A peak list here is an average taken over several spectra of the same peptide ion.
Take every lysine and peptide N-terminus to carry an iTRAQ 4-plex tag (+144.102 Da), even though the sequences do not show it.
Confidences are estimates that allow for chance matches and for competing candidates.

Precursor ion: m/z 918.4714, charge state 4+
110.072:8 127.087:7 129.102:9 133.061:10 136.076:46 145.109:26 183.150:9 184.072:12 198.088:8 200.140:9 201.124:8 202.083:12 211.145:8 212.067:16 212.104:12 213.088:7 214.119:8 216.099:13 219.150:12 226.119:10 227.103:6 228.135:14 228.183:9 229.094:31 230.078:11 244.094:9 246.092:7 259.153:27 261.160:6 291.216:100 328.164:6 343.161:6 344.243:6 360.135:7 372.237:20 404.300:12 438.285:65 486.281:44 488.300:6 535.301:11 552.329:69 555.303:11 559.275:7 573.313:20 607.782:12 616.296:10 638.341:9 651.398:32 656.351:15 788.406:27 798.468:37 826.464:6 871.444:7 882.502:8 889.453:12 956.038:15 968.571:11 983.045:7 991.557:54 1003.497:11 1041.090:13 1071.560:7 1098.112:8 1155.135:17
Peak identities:
y1	291.216
y2	438.285
y3	552.329
y4	651.398
y5	798.468
y7	968.571
y14²⁺	882.502
y15²⁺	956.038
y16²⁺	991.557
y17²⁺	1041.090
y18²⁺	1098.112
y19²⁺	1155.135
b1	259.153
b2	372.237
b3	486.281
b4	573.313
b6	788.406
b7	889.453
b8	1003.497
y3-NH3	535.301
y16-NH3²⁺	983.045
b4-H2O	555.303
b5-H2O	656.351
b7-H2O	871.444
a2	344.243
internal-NS-H2O	184.072
internal-TN-H2O	198.088
internal-LN-CO	200.140
internal-NS	202.083
internal-NV	214.119
internal-TN	216.099
internal-PE	227.103
internal-LN	228.135
internal-NN	229.094
internal-NM	246.092
internal-FL	261.160
internal-NNV	328.164
internal-NNM	360.135
internal-AFLR	488.300
whole tag	145.109
Call: NLNSTNTNNNMNNVAFLRPETAQGIFVNFK (99%)
Share of listed intensity explained: 76%
Bonds covered: 19 of 29
Order not fixed by the main ion series: T5-N6, N9-M11, L17-Q23, G24-I25

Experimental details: The biological material was derived from Plasmodium falciparum. Fragmentation technique: HCD.